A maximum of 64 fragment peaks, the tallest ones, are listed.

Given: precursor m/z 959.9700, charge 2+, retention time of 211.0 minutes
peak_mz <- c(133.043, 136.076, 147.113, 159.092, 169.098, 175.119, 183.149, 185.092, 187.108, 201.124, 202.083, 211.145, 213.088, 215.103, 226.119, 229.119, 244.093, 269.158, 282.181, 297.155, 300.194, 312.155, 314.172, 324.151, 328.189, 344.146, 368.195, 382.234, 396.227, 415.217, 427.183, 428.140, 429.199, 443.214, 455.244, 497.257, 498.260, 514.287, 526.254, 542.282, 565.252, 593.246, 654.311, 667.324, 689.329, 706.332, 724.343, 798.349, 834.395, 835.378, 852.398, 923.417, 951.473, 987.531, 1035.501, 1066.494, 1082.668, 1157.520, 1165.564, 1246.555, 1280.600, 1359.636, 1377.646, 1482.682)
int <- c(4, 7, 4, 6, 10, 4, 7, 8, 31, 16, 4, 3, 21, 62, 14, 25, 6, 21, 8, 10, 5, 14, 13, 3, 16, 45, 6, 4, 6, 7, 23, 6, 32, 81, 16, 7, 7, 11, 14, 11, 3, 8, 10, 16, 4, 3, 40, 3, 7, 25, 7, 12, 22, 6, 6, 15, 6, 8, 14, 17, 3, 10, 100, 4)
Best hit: VDIDVPDVN(deam)VQGPDWHL
Certainty: 99%
PTMs: deamidation on N9
Formula: C86H127N21O29
Calculated monoisotopic mass: 1917.9109 Da
Bond coverage: 13 of 16
Source protein: Neuroblast differentiation-associated protein AHNAK (AHNAK, Q09666)
Location: 2876-2892
Organism: Homo sapiens
Stretches of unproven order: V1-D2, P13-D14, H16-L17
Fragment matches: y12 1377.646; b4 443.214; b2 215.103; int DID 344.146; y6 724.343; int DVN(deam)V 429.199; a2 187.108; int DI 229.119; y7-NH3 835.378; int DVPD 427.183; y8 951.473; int PD 213.088; y2 269.158; y5 667.324; b3 328.189; int DI-CO 201.124; y3 455.244; y9 1066.494; y10 1165.564; int DVP 312.155; int PDVN(deam)V 526.254; int VN(deam)V 314.172; b5 542.282; a5 514.287; y12-H2O 1359.636; int PDVN(deam)VQ 654.311; int PD-CO 185.092; y7-H2O 834.395; a4 415.217; y7 852.398; imm(W) 159.092; a3 300.194; y12²⁺ 689.329; y6-H2O 706.332; y11 1280.600

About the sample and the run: Sample from Homo sapiens. Sample details: material: colon mucosa biopsy (sigmoid); clinical group: healthy control; method: nanoLC C18, Q Exactive Plus, positive DDA, label-free. The experiment used HCD for fragmentation.